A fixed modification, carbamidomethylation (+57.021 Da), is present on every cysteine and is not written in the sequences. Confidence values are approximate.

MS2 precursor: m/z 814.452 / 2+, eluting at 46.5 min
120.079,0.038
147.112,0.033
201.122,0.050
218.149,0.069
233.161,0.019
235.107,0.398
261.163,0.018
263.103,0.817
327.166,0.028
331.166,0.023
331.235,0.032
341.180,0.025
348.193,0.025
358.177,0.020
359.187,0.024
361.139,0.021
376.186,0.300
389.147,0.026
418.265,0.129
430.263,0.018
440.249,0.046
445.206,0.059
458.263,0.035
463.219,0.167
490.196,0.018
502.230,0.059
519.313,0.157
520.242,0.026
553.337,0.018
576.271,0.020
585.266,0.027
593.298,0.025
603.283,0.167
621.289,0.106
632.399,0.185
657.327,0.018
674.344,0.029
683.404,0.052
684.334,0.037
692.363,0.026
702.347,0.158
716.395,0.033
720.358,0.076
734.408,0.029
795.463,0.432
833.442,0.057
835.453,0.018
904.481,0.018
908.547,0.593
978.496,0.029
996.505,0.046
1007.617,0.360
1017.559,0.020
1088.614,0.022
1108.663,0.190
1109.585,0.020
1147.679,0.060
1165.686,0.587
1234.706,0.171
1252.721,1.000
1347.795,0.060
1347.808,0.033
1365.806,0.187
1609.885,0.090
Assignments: 120.079: imm. F, 147.112: y1, 201.122: y2-17, 218.149: y2, 235.107: a2, 263.103: b2, 331.235: y3, 348.193: a3, 358.177: b3-18, 376.186: b3, 418.265: y4, 445.206: b4-18, 463.219: b4, 502.230: b5-18, 519.313: y5, 520.242: b5, 593.298: a6, 603.283: b6-18, 621.289: b6, 632.399: y6, 683.404: y13^2, 692.363: a7, 702.347: b7-18, 720.358: b7, 795.463: y7, 833.442: b8, 908.547: y8, 978.496: b9-18, 996.505: b9, 1007.617: y9, 1108.663: y10, 1109.585: b10, 1147.679: y11-18, 1165.686: y11, 1234.706: y12-18, 1252.721: y12, 1347.795: y13-18, 1365.806: y13
Best match: DFLSGTVLYLTSLAK
Chance of being right: 0.99
Lower-ranked matches: none found
Modified residues: none; Formula: C76H122N16O23; Matched intensity: 91%; Cleavages seen: 13 of 14; Order taken from the database: D1-F2

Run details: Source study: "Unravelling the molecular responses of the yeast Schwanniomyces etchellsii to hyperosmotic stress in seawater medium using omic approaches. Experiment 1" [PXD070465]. Recorded for this sample: organism: Schwanniomyces etchellsii; strain: CECT 11406; material: yeast cells. The protease used was trypsin. The spectra were recorded on TripleTOF 6600+.